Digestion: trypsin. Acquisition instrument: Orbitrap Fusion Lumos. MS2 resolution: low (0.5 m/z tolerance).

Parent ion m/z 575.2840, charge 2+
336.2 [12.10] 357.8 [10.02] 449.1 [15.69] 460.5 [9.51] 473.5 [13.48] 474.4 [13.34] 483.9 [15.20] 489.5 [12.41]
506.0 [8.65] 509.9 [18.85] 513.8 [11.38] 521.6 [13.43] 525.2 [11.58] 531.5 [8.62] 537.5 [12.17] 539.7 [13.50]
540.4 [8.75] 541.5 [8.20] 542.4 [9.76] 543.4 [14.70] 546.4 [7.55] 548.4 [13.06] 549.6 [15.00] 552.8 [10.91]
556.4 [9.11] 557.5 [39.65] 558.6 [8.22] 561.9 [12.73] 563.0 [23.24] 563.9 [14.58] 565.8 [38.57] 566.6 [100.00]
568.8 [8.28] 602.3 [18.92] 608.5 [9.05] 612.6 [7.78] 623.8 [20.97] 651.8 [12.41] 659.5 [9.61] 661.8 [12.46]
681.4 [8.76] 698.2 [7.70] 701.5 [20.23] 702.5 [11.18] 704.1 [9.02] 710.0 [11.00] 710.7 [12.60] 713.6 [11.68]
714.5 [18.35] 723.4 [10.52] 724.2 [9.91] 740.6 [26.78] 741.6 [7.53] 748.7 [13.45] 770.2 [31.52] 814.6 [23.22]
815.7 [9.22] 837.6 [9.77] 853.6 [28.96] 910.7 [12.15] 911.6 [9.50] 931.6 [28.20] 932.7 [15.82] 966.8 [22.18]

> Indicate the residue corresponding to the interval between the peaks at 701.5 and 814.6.
It works out to 113.1, which fits leucine or isoleucine (L/I) (residue mass 113.1).

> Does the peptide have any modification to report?
Yes, the peptide bears oxidation on M8.

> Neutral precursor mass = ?
Result 1148.553 Da; calc: (m/z − 1.00728) × 2.

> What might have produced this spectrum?
* DGYLVHVM[Oxidation]SI	99%

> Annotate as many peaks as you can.
336.2 [b3]; 489.5 [y8(2+)]; 548.4 [b5]; 566.6 [precursor-H2O(2+)]; 602.3 [y5]; 701.5 [y6]; 702.5 [y6 isotope]; 814.6 [y7]; 815.7 [y7 isotope]; 931.6 [b8]; 932.7 [b8 isotope]

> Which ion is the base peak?
m/z 566.6: precursor-H2O(2+), the whole peptide after loss of water.

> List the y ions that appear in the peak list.
y5, y6, y7 and y8.

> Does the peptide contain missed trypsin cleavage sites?
None present.